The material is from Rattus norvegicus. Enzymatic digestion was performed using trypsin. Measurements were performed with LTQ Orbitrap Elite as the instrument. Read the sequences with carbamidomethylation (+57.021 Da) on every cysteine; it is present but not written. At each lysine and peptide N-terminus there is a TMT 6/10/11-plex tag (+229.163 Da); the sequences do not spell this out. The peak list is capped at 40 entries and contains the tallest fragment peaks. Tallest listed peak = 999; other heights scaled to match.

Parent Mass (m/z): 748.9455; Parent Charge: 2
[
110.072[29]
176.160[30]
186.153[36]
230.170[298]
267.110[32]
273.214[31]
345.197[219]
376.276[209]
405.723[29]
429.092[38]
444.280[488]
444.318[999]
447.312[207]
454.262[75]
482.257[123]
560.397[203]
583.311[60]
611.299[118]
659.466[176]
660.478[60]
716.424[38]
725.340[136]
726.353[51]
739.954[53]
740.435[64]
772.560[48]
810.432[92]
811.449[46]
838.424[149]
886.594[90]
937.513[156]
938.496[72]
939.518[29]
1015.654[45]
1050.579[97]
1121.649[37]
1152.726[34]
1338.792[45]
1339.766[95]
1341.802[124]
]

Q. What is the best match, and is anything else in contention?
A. DHENIVIAK
Match confidence: almost certain, 99%
Lower-ranked matches: none found

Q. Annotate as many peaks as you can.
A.
  230.170 intact tag
  345.197 b1
  376.276 y1
  447.312 y2
  560.397 y3
  659.466 y4
  838.424 b5
  725.340 b4
  482.257 b2
  611.299 b3
  1050.579 b7
  810.432 a5
  886.594 y6
  454.262 a2
  740.435 precursor-17^2
  267.110 int(HE)
  110.072 imm(H)

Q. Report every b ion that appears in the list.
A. b1, b2, b3, b4, b5 and b7.